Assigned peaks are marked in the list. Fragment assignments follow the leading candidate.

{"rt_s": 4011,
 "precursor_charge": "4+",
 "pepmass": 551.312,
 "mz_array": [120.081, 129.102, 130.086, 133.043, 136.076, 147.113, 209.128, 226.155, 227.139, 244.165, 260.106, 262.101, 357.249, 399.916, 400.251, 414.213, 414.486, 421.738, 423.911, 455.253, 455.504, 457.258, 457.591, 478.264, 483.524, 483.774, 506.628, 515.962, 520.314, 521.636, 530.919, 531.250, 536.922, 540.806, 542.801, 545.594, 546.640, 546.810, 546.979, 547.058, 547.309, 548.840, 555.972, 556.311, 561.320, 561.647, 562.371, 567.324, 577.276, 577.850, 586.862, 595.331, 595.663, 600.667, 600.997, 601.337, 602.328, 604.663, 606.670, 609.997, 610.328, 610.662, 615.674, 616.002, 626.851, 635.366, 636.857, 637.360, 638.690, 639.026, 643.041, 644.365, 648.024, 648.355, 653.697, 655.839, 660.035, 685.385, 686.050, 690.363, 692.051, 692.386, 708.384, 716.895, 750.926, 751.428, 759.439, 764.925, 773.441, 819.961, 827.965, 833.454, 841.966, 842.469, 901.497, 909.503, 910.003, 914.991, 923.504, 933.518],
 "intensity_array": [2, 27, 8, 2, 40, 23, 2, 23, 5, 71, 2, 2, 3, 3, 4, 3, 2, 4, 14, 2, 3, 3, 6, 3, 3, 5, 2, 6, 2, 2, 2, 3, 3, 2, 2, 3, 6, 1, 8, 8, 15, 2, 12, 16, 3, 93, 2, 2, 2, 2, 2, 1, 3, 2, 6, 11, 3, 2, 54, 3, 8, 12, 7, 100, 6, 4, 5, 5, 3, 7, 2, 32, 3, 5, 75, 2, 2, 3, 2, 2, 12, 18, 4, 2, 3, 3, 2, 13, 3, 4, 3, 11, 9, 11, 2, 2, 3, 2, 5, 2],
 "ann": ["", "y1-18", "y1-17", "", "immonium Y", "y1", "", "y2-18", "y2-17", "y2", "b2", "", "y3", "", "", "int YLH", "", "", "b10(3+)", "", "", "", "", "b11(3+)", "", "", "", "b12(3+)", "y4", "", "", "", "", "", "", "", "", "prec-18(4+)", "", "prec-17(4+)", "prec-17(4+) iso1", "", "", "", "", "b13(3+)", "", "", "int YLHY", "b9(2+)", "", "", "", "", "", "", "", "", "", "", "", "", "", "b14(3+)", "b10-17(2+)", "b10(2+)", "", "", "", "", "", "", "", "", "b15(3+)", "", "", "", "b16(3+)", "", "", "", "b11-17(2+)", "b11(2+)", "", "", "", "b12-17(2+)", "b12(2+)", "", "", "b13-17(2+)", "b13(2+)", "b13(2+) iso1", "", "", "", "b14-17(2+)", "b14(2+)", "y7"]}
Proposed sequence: MQRTIVIRRDYLHYLPK, probability 0.99
Modifications: none
Source protein: Small ribosomal subunit protein uS17 (LOC113499276, A0A7E5W4F0)
Taxon: Trichoplusia ni
Observed mass: 2201.219 Da
Order not fixed by the main ion series: M1-Q2, R3-R9

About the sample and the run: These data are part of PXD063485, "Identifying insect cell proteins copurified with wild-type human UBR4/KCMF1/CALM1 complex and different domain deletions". The material is from Trichoplusia ni. Sample details: strain: High Five cells; material: purified recombinant human UBR4/KCMF1/CALM1 complex with copurified insect proteins; extract: HisTrap affinity and size-exclusion purification. The sample was digested using trypsin. Precursors were fragmented using HCD; instrument: Orbitrap Exploris 480.